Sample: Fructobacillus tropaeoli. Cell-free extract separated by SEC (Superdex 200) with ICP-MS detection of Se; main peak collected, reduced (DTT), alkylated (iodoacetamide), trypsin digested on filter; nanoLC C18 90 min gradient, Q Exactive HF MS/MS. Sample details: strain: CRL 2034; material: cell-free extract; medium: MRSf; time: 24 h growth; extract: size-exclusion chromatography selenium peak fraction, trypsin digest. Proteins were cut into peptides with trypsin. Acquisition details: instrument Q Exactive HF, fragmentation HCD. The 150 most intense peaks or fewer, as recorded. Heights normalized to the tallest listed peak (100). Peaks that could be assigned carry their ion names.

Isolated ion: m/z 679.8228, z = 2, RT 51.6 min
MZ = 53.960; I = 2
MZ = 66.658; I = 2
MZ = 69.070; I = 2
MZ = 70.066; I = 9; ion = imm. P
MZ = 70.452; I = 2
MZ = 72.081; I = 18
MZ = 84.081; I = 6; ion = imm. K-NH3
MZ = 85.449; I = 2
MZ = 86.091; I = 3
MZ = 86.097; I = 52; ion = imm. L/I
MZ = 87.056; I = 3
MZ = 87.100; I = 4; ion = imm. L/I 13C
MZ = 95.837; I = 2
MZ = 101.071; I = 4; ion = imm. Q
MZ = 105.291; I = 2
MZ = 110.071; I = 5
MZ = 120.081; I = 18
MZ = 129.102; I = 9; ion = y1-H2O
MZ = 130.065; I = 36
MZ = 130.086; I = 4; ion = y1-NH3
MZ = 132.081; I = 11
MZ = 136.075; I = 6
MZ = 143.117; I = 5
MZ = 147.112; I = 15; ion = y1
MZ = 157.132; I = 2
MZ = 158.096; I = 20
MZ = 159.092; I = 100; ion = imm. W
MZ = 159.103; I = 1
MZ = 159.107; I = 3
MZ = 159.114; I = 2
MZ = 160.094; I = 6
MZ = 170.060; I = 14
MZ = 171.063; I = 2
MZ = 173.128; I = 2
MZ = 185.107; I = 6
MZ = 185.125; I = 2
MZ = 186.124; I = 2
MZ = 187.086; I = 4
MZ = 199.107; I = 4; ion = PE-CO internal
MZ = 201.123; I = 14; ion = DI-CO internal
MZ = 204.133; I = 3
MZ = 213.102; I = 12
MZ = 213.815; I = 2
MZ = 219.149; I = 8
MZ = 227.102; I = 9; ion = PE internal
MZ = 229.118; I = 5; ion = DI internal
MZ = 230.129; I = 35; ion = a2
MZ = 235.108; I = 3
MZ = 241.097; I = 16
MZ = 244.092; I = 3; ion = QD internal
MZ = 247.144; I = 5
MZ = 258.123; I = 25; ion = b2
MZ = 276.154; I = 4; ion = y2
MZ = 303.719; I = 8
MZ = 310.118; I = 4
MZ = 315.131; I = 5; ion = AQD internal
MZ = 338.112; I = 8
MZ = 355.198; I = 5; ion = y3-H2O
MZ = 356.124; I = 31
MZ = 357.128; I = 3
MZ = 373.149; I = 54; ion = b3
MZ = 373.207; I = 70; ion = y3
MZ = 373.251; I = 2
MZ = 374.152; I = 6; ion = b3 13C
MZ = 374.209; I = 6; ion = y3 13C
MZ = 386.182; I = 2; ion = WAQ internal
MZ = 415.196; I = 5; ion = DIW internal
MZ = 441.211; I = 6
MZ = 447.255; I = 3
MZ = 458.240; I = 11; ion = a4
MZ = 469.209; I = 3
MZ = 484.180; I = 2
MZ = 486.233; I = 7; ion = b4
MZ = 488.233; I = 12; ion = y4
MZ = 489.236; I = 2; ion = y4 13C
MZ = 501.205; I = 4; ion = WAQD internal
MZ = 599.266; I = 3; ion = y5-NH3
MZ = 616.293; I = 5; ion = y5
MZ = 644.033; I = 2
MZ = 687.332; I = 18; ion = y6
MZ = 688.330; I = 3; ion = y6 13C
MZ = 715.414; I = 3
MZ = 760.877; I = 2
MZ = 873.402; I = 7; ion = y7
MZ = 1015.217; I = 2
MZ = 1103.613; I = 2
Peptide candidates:
- WADIWAQDPEK: 99%
Modifications: none; Precursor error: +0.6 ppm; Share of listed intensity explained: 62%; Bonds covered: 9 of 10; Protein match: site-specific DNA-methyltransferase (adenine-specific) (R53137_KAKDMLNK_01137, A0ABN9YXN4); Location: 57-67; Order not shown by the fragments: W1-A2